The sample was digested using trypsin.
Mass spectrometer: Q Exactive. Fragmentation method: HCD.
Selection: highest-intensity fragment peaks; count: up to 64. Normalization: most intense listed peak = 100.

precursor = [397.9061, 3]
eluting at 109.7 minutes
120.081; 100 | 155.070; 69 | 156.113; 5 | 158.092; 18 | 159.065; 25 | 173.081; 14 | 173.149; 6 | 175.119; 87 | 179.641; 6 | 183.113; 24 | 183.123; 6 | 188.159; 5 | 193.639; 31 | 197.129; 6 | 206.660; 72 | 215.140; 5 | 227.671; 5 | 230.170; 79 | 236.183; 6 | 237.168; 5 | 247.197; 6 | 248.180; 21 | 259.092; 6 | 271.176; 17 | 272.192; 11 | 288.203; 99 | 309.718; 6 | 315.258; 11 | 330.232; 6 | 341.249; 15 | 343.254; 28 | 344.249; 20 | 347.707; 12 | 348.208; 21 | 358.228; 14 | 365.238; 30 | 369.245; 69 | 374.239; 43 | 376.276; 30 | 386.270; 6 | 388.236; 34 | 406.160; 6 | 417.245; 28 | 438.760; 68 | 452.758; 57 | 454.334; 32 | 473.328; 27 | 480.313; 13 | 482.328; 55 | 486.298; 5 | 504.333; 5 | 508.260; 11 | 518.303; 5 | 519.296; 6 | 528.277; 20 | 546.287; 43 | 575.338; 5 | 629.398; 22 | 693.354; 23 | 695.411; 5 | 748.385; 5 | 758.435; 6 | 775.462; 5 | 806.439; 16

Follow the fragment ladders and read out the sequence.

The precursor appears at m/z 397.9061 with charge 3+; its neutral mass is 1190.696 Da.

y ladder, starting at 19.018 for water plus a proton, read from the C-terminus:
y1 175.119: +156.101 = R
y2 288.203: +113.084 = L/I
y3 417.245: +129.042 = E
y4 546.287: +129.042 = E
y5 693.354: +147.067 = F
y6 806.439: +113.085 = L/I
Taking the last y ion from MH+ leaves 385.26 = R with the terminal +229.16

b ladder (N-terminus first), start = proton (1.007):
b1 386.270: +385.263 = R with the terminal +229.16
b(n) 775.462: +389.192 = an unassigned stretch
Interval from the last b ion to the full peptide (MH+ less H2O): 398.23 = an unassigned stretch

Result: (+229.16)-RIFEEIR, 1190.697 Da (calculated). The ladders do not distinguish L from I.

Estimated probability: 99%
Interpreted peaks:
175.12 y1+
288.20 y2+
417.25 y3+
546.29 y4+
693.35 y5+
806.44 y6+
386.27 b1+
193.64 b1++
775.46 b4+
388.24 b4++
452.76 b5++
158.09 y1-NH3+
271.18 y2-NH3+
528.28 y4-H2O+
482.33 b2-NH3+
629.40 b3-NH3+
758.44 b4-NH3+
259.09 internal EE
406.16 internal FEE
120.08 immonium F
230.17 tag ion